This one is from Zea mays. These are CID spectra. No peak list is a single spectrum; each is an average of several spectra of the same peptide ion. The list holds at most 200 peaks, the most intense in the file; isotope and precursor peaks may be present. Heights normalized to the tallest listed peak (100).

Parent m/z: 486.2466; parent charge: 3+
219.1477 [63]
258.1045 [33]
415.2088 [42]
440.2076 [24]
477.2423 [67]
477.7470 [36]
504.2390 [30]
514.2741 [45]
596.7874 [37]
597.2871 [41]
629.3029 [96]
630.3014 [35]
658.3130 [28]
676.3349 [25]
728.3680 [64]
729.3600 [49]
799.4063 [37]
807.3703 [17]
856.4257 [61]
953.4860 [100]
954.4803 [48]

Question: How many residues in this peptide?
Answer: Its length is 13 residues.

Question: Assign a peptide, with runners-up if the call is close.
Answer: FVQEPGAVDVHMK - almost certain, 99%

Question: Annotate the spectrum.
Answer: 415.2088 is y(3)+, 514.2741 is y(4)+, 629.3029 is y(5)+, 728.3680 is y(6)+, 799.4063 is y(7)+, 856.4257 is y(8)+, 953.4860 is y(9)+, 477.2423 is y(9)++, 504.2390 is b(4)+, 658.3130 is b(6)+, 596.7874 is y(11)-H2O++, 219.1477 is a(2)+, 258.1045 is internal-QE, 440.2076 is internal-PGAVD, 477.7470 is y(9)++ iso1, 597.2871 is y(11)-H2O++ iso1, 630.3014 is y(5)+ iso1, 729.3600 is y(6)+ iso1, 954.4803 is y(9)+ iso1

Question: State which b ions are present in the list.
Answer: b4 and b6.